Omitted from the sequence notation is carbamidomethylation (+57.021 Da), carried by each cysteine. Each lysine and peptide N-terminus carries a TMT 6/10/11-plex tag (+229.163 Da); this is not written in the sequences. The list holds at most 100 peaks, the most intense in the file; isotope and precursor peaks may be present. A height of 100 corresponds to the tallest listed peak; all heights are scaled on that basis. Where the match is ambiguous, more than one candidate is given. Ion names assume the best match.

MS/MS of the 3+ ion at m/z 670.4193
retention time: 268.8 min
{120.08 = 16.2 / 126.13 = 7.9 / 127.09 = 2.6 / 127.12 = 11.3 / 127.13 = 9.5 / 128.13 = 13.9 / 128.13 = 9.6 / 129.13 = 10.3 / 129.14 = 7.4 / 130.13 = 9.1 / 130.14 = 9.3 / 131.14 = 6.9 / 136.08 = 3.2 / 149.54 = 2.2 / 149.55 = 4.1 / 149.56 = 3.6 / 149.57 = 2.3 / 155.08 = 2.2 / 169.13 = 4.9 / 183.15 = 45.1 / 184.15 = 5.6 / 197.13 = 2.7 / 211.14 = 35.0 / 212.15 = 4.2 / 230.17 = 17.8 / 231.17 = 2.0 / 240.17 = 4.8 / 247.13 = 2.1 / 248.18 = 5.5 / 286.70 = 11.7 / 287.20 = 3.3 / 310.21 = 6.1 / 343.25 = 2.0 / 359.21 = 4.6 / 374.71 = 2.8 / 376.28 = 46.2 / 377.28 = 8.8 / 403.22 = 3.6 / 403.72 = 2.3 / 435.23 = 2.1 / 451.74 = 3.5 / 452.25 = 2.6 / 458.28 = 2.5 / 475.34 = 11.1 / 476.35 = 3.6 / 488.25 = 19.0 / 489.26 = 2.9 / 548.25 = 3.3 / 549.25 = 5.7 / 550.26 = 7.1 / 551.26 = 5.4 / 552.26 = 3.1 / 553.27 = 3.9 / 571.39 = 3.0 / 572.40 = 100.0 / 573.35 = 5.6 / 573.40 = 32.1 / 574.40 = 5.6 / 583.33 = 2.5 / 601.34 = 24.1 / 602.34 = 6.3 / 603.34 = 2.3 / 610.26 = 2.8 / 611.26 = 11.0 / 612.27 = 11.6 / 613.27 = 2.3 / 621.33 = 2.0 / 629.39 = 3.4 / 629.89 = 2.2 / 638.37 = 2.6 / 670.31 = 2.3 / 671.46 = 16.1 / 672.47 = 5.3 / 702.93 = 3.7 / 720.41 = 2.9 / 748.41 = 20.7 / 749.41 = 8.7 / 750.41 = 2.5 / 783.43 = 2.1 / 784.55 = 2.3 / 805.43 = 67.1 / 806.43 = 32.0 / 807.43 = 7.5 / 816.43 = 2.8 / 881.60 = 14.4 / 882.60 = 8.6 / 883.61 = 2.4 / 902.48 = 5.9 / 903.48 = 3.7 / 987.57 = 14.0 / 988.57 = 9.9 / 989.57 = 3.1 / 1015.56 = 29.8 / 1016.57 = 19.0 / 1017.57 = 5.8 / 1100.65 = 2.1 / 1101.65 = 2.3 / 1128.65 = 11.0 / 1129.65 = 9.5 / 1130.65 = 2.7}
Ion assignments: 572.40 -> y3, 805.43 -> b5, 376.28 -> y1, 183.15 -> PI-CO internal, 211.14 -> PI internal, 573.40 -> y3 iso1, 806.43 -> b5 iso1, 1015.56 -> b7, 601.34 -> b3, 748.41 -> b4, 1016.57 -> b7 iso1, 488.25 -> b2, 230.17 -> whole tag, 120.08 -> imm F, 881.60 -> y6, 987.57 -> a7, 128.13 -> reporter ion, 286.70 -> y3 2+, 127.12 -> reporter ion, 475.34 -> y2, 1128.65 -> b8, 129.13 -> reporter ion, 988.57 -> a7 iso1, 128.13 -> reporter ion, 1129.65 -> b8 iso1, 127.13 -> reporter ion, 130.14 -> reporter ion, 130.13 -> reporter ion, 377.28 -> y1 iso1, 749.41 -> b4 iso1, 882.60 -> y6 iso1, 126.13 -> reporter ion, 807.43 -> b5 iso2, 129.14 -> reporter ion, 131.14 -> reporter ion, 602.34 -> b3 iso1, 310.21 -> PIV internal, 902.48 -> b6, 1017.57 -> b7 iso2, 573.35 -> a3, 184.15 -> PI-CO internal iso1, 574.40 -> y3 iso2, 169.13 -> VP-CO internal, 359.21 -> b1, 212.15 -> PI internal iso1, 903.48 -> b6 iso1, 476.35 -> y2 iso1, 287.20 -> y3 2+ iso1, 989.57 -> a7 iso2, 489.26 -> b2 iso1, 720.41 -> a4, 1130.65 -> b8 iso2, 197.13 -> VP internal, 127.09 -> GP-CO internal, 750.41 -> b4 iso2, 583.33 -> b3-H2O, 883.61 -> y6 iso2, 784.55 -> y5, 603.34 -> b3 iso2, 1101.65 -> a8 iso1, 155.08 -> GP internal, 1100.65 -> a8, 231.17 -> whole tag iso1
Peptide: EEIFGPILPIVPVK
Confidence: 0.99
Mods: only the fixed ones
Monoisotopic mass: 2008.2378 Da
Bond coverage: 12 of 13
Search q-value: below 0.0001
Observed mass: 2008.236 Da
Order not fixed by the main ion series: I10-V11

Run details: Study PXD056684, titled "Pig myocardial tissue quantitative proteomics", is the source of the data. Species: Sus scrofa domesticus. Recorded for this sample: strain: Large White; material: myocardial tissue. Cleaved with trypsin. Instrument: Orbitrap Fusion (fragmentation by HCD).